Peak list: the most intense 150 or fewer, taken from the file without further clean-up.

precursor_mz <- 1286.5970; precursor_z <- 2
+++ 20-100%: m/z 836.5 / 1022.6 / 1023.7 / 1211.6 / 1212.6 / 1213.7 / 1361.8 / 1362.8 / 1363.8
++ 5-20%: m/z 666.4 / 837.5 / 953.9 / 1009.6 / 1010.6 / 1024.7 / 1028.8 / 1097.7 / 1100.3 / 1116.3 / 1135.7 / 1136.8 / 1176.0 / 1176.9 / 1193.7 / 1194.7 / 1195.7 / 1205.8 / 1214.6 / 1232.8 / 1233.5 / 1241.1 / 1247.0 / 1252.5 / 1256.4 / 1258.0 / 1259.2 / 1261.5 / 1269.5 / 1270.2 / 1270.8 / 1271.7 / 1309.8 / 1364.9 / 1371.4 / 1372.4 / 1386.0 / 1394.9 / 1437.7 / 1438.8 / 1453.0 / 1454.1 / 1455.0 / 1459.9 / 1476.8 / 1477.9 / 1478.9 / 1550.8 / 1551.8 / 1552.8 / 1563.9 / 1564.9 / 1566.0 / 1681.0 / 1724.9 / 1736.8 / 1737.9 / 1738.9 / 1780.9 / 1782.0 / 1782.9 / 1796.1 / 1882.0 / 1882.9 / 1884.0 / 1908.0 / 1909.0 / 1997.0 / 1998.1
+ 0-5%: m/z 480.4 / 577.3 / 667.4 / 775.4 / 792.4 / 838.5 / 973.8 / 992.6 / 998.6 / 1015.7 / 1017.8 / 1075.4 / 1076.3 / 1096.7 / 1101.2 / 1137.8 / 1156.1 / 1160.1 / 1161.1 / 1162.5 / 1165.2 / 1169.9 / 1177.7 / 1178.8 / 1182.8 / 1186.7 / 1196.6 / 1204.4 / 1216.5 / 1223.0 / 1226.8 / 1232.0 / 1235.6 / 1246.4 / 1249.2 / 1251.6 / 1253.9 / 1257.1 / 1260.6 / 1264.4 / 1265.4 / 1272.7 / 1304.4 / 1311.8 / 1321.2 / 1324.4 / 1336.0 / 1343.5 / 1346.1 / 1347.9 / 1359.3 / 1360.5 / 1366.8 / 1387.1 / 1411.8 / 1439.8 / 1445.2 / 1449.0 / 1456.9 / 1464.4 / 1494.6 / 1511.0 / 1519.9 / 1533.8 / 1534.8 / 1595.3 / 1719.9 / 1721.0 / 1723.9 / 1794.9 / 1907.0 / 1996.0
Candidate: GKYDLNTGC[Carbamidomethyl]SDPEIWGLWDFAK
Estimated confidence: 99%
Other contenders: none found
Molecular formula: C117H166N28O36S; Theoretical neutral mass: 2571.1740 Da; Mass error: +2.1 ppm; Intensity explained: 30%; Cleavages seen: 12 of 21; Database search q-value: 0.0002; Protein's organism: Chlamydomonas reinhardtii
Annotation:
480.4 y4
666.4 y5
836.5 y7
1022.6 y8
1135.7 y9
1361.8 y11
1476.8 y12
1563.9 y13
1723.9 y14
1780.9 y15
1882.0 y16
1996.0 y17
577.3 b5
1009.6 b9
1096.7 b10
1211.6 b11
1437.7 b13
1550.8 b14
1736.8 b15
1907.0 b17
775.4 b7-NH3
1533.8 b14-NH3
1719.9 b15-NH3
667.4 y5 M+1
837.5 y7 M+1
1136.8 y9 M+1
1477.9 y12 M+1
1534.8 b14-NH3 M+1
1551.8 b14 M+1
1564.9 y13 M+1
1721.0 b15-NH3 M+1
1724.9 y14 M+1

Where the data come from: Taxonomy: Chlamydomonas reinhardtii. Digestion was done with trypsin. The fragment scans are low resolution (about ±0.5 m/z).